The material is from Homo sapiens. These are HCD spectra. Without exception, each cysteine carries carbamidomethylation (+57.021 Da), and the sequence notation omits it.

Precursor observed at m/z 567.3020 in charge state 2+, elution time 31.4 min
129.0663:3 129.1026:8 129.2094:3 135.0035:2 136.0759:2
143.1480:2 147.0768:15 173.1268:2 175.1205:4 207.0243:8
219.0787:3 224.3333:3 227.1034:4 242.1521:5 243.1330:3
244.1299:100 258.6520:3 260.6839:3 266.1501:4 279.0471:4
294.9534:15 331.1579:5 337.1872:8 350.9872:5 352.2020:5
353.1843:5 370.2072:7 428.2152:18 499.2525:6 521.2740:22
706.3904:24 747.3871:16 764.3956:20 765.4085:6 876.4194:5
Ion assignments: [(147.0768, "y1"), (244.1299, "y2"), (428.2152, "y4"), (499.2525, "y5"), (764.3956, "y8"), (242.1521, "b2"), (370.2072, "b3"), (706.3904, "b7"), (129.0663, "y1-H2O"), (227.1034, "y2-NH3"), (352.2020, "b3-H2O"), (353.1843, "b3-NH3"), (266.1501, "int. PPA"), (337.1872, "int. PPAA"), (521.2740, "int. PPAAPS")]
Candidates:
* QLQPPAAPSPQ [0.99]
Explained intensity: 70%; Bond coverage: 6 of 10; Protein match: Lysine-specific demethylase RSBN1L (RSBN1L, Q6PCB5); Protein positions: 68-78; Species: Homo sapiens; Measured neutral mass: 1132.589 Da